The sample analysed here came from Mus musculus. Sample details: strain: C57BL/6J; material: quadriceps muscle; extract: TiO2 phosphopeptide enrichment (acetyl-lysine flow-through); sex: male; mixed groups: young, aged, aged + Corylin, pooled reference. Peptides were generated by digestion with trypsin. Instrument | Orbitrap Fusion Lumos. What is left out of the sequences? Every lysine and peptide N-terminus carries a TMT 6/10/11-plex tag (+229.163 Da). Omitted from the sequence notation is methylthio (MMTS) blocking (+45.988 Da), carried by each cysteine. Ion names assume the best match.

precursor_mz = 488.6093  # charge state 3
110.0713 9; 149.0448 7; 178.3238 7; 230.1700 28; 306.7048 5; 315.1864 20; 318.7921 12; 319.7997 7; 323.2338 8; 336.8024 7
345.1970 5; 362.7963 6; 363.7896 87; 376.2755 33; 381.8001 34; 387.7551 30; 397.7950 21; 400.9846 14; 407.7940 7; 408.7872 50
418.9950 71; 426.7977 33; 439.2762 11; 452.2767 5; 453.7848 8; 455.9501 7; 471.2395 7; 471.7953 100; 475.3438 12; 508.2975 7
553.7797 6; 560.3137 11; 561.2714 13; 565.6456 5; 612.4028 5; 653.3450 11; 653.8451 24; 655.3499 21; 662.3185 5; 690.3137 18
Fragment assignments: 376.2755 (y1 +K); 323.2338 (y3++ +RI); 387.7551 (y4++ +E); 452.2767 (y5++ +E); 560.3137 (y7++ +SE); 345.1970 (b1 +D); 561.2714 (b3 +SE); 690.3137 (b4 +E); 662.3185 (a4); 230.1700 (cleaved tag)
Proposed sequence: DSEEERIK (prob. 98%)
Monoisotopic mass: 1462.8033 Da; Share of listed intensity explained: 20%; Bonds covered: 5 of 7; Order taken from the database: S2-E3, R6-I7